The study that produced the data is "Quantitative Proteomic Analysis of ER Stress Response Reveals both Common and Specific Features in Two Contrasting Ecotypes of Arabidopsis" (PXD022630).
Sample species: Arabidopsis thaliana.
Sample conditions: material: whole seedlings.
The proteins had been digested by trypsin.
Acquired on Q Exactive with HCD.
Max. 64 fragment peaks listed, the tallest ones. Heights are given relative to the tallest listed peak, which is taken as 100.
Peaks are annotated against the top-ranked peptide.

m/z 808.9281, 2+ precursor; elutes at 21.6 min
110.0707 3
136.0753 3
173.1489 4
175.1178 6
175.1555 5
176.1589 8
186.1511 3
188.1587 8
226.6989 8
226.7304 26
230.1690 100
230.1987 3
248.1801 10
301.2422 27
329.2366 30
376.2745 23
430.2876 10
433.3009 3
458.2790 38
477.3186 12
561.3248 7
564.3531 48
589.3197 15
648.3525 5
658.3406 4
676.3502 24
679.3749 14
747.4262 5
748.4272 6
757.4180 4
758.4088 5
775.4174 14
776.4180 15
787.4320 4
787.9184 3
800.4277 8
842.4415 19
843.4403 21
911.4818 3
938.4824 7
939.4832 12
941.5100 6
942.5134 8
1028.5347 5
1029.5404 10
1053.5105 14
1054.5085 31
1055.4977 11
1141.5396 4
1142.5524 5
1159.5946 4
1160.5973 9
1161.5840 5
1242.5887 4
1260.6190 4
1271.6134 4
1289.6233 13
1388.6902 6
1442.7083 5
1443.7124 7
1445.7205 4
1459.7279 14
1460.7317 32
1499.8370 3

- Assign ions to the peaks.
  376.27 [y1 +K[TMT6plex]] | 477.32 [y2 +T] | 564.35 [y3 +S] | 679.37 [y4 +D] | 842.44 [y5 +Y] | 941.51 [y6 +V] | 1028.53 [y7 +S] | 329.24 [b1 +[TMT6plex]-V] | 458.28 [b2 +E] | 589.32 [b3 +M] | 676.35 [b4 +S] | 775.42 [b5 +V] | 938.48 [b6 +Y] | 1053.51 [b7 +D] | 1142.55 [y8-NH3] | 658.34 [b4-H2O] | 301.24 [a1] | 430.29 [a2] | 561.32 [a3] | 648.35 [a4] | 747.43 [a5] | 136.08 [Imm-Y] | 230.17 [intact tag]

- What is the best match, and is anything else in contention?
  [TMT6plex]-VEMSVYDSTK[TMT6plex] (0.99)

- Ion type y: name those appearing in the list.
  y1, y2, y3, y4, y5, y6 and y7.

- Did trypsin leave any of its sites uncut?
  Missed cleavages: none.

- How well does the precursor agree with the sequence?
  The deviation from the calculated m/z of 808.9339 is -7.2 ppm.